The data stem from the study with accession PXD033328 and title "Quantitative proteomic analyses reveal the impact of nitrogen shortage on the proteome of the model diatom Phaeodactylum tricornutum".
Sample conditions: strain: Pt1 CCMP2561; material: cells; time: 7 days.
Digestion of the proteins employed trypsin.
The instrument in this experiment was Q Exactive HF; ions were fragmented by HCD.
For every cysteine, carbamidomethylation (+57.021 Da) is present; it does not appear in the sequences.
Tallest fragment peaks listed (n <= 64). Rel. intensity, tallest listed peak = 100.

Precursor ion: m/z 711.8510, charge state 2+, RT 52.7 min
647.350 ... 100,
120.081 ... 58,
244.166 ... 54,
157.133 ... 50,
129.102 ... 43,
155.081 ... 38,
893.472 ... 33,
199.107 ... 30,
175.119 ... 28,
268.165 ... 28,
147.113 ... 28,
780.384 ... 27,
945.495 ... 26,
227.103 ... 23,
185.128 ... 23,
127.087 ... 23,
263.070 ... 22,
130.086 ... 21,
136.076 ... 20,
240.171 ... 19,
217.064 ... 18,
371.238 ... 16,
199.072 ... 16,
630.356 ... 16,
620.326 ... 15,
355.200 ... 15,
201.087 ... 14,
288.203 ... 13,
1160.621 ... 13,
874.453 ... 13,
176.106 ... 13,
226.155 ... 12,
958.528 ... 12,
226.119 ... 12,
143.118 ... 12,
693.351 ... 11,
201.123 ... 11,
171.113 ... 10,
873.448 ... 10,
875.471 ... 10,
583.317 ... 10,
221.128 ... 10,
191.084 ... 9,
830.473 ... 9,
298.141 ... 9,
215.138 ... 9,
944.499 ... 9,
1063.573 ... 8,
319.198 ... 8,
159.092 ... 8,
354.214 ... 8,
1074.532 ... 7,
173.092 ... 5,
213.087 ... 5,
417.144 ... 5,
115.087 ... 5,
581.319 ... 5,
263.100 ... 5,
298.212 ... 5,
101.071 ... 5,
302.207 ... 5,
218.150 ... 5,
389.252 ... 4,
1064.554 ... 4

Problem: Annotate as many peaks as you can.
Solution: 147.113 -> y1+, 244.166 -> y2+, 693.351 -> y6+, 780.384 -> y7+, 893.472 -> y8+, 1063.573 -> y10+, 1160.621 -> y11+, 263.070 -> b2+, 417.144 -> b4+, 129.102 -> y1-H2O+, 130.086 -> y1-NH3+, 226.155 -> y2-H2O+, 354.214 -> y3-H2O+, 355.200 -> y3-NH3+, 875.471 -> y8-H2O+, 199.072 -> b2-CH4SO+, 268.165 -> internal-PGI, 101.071 -> imm Q, 120.081 -> imm F

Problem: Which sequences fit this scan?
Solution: M[Oxidation]DPGILSSSFQPK
Confidence in the match: 99%

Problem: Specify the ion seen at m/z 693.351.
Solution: Identity of m/z 693.351: y6+ - the last 6 residues (SSFQPK), charge 1+.

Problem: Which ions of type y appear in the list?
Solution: y1, y2, y6, y7, y8, y10 and y11.